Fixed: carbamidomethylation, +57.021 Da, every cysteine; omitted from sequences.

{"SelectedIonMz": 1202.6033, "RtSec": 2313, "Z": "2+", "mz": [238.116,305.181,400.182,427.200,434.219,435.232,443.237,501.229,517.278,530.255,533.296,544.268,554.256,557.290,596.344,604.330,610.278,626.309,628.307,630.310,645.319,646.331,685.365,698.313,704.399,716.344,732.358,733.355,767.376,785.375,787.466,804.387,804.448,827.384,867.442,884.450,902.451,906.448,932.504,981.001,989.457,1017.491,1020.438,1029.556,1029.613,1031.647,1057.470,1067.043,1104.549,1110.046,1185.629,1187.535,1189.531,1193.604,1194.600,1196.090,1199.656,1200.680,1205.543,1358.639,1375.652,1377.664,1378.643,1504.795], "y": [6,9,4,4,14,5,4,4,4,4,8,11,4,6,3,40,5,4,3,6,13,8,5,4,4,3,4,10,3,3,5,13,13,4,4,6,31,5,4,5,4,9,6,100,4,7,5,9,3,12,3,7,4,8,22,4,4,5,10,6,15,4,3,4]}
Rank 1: SVSGNVTSAVDGMGIPGATVAVEGTK (0.99)
Molecular formula: C100H170N28O38S | Mass error: -1.3 ppm | Matched intensity: 59% | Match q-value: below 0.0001 | Observed mass: 2403.192 Da | Stretches of unproven order: S1-V6, A9-V10, G12-M13, G14-I15, G17-A18, T19-V20, G24-K26
Fragment ions: y3 at 305.181 | y4 at 434.219 | y5 at 533.296 | y6 at 604.330 | y8 at 804.448 | y10 at 932.504 | y11 at 1029.556 | y13 at 1199.656 | b6 at 544.268 | b7 at 645.319 | b8 at 732.358 | b10 at 902.451 | b11 at 1017.491 | b13 at 1205.543 | b15 at 1375.652 | y15-H2O 2+ at 685.365 | b5-H2O at 427.200 | b9-H2O at 785.375 | b10-H2O at 884.450 | b12-NH3 at 1057.470 | b13-H2O at 1187.535 | b15-NH3 at 1358.639 | precursor-H2O 2+ at 1193.604

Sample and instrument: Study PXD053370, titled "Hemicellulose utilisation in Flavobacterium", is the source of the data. The sample was obtained from Flavobacterium sp. F52. The sample: strain: DSM2064 (UW101); material: whole cells; medium: minimal A medium with xyloglucan. The sample was digested using trypsin. Spectra from Orbitrap Fusion.